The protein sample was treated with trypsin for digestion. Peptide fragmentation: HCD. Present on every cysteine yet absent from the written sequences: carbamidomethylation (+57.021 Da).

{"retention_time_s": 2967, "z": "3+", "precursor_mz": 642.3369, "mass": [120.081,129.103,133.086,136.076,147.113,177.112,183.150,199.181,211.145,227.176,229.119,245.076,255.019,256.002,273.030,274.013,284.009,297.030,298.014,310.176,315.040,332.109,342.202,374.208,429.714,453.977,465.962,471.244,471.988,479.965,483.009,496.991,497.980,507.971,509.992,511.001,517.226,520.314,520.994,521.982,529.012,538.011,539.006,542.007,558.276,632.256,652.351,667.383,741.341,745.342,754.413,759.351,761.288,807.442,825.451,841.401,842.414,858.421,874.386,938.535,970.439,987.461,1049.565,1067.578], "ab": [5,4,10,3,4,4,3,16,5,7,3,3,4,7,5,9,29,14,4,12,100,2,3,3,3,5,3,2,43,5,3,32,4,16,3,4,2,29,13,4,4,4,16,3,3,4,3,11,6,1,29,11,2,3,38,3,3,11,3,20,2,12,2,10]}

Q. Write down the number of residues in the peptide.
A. The peptide is 17 residues long.

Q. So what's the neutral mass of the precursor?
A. A neutral mass of 1923.989 Da follows from (m/z − 1.00728) × 3.

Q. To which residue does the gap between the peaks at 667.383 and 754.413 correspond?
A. The separation is 87.030, consistent with serine (S) at residue mass 87.032.

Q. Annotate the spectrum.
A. 147.113 = y1; 310.176 = y2; 520.314 = y4; 667.383 = y5; 754.413 = y6; 825.451 = y7; 938.535 = y8; 1067.578 = y9; 227.176 = b2; 342.202 = b3; 471.244 = b4; 558.276 = b5; 759.351 = b7; 858.421 = b8; 987.461 = b9; 129.103 = y1-H2O; 807.442 = y7-H2O; 1049.565 = y9-H2O; 741.341 = b7-H2O; 841.401 = b8-NH3; 970.439 = b9-NH3; 199.181 = a2; 332.109 = int DQ(deam)S; 374.208 = int PIY; 120.081 = imm F; 136.076 = imm Y

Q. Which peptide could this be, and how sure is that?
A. IIDQ(deam)SSNVEIASFPIYK
Confidence in the match: 98%
Competing matches: none

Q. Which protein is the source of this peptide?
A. Rab GTPase-activating protein 1-like (RABGAP1L, Q5R372), residues 182 to 198.

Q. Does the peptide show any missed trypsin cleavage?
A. It has none.

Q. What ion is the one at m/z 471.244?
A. m/z 471.244 is labelled b4, which refers to the first 4 residues (IIDQ), charge 1+.